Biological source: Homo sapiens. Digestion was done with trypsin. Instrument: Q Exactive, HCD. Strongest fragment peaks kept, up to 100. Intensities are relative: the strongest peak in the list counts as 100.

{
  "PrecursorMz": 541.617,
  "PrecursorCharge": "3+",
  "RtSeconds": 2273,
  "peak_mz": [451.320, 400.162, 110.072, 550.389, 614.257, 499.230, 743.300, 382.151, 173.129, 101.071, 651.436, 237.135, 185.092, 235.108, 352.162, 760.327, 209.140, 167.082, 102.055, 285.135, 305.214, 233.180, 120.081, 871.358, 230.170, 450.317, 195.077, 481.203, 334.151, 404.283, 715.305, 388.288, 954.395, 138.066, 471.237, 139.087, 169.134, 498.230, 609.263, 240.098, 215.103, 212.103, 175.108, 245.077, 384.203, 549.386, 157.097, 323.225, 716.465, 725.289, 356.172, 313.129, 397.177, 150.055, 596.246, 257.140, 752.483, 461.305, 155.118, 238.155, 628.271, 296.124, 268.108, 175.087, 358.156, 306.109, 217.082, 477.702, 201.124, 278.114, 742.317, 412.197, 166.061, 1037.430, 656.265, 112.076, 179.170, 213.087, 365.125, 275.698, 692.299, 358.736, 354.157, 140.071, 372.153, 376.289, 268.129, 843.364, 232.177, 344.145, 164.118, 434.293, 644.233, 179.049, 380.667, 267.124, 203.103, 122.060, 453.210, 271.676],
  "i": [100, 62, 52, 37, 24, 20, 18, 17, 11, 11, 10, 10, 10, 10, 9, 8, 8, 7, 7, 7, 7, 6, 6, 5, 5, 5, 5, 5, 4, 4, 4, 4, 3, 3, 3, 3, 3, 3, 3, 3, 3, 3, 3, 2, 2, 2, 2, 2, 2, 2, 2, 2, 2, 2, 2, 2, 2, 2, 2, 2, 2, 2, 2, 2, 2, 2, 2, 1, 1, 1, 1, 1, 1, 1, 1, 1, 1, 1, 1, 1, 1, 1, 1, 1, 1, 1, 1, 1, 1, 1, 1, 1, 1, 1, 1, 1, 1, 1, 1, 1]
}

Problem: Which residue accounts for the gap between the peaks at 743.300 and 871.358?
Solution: The residue matching the gap of 128.058 is glutamine (Q), residue mass 128.059.

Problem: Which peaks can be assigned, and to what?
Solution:
101.071  immonium Q
102.055  immonium E
110.072  immonium H
120.081  immonium F
173.129  internal TV-CO
175.108  internal TT-CO
185.092  internal TT-H2O
201.124  internal TV
203.103  internal TT
209.140  internal HV-CO
215.103  internal VD
217.082  internal DE-CO
235.108  a2
237.135  internal HV
245.077  internal DE
257.140  internal FH-CO
275.698  y2²⁺
285.135  internal FH
305.214  tag ion
344.145  internal VDE
352.162  internal HVD
372.153  b6²⁺
382.151  b3-H2O
384.203  internal FHV
400.162  b3
434.293  y1-NH3
451.320  y1
471.237  a4
477.702  b8-H2O²⁺
481.203  internal HVDE
499.230  b4
550.389  y2
596.246  b5-H2O
614.257  b5
651.436  y3
715.305  a6
725.289  b6-H2O
743.300  b6
752.483  y4
843.364  a7
871.358  b7
954.395  b8-H2O

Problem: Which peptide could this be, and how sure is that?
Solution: DFHVDEQTTVK[TMTpro]
Est. probability: 0.99

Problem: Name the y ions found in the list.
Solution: y1, y2, y3 and y4.

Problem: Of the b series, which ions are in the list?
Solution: b3, b4, b5, b6 and b7.

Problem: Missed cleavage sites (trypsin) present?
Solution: No site was missed.

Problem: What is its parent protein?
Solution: Alpha-1-antiproteinase (SERPINA1, P34955, Bos taurus), residues 229 to 239.